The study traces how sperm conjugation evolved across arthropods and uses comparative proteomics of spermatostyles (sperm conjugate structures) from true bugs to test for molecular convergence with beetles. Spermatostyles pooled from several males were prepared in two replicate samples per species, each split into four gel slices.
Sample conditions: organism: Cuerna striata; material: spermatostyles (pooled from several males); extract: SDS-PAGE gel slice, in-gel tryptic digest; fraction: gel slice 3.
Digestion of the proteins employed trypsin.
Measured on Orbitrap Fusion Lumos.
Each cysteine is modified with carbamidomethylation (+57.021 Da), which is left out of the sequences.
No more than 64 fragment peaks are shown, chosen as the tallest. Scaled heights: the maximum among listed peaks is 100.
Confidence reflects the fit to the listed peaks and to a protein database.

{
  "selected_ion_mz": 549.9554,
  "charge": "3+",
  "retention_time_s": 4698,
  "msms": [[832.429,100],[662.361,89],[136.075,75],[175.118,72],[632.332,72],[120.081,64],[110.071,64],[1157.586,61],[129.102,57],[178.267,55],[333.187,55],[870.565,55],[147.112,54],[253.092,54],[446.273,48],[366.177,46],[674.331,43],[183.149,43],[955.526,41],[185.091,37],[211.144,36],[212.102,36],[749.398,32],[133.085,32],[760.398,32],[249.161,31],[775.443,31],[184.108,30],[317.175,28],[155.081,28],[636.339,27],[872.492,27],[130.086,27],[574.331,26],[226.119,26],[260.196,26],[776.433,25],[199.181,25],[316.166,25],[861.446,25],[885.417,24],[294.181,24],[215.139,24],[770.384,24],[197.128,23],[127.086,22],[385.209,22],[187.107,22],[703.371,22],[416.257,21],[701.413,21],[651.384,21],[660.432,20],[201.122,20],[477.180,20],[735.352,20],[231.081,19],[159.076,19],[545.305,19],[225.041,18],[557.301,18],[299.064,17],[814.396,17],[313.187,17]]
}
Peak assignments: {"175.118": "y1", "416.257": "y3", "545.305": "y4", "632.332": "y5", "760.398": "y6", "861.446": "y7", "674.331": "b5", "770.384": "b6-NH3", "385.209": "b6-H2O²⁺"}
Candidate: KMEWVLTQSEQLR
Certainty: 90%
Next best: none
Mods: none
Mass error: -0.4 ppm
Bond coverage: 7 of 12
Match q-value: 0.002
Looks chimeric with: DHLYLQLHHLPQEQLASR (4+), giving b2 253.092, y3 333.187, b3 366.177, y4 446.273, y5 574.331, y6 703.371, b9 1157.586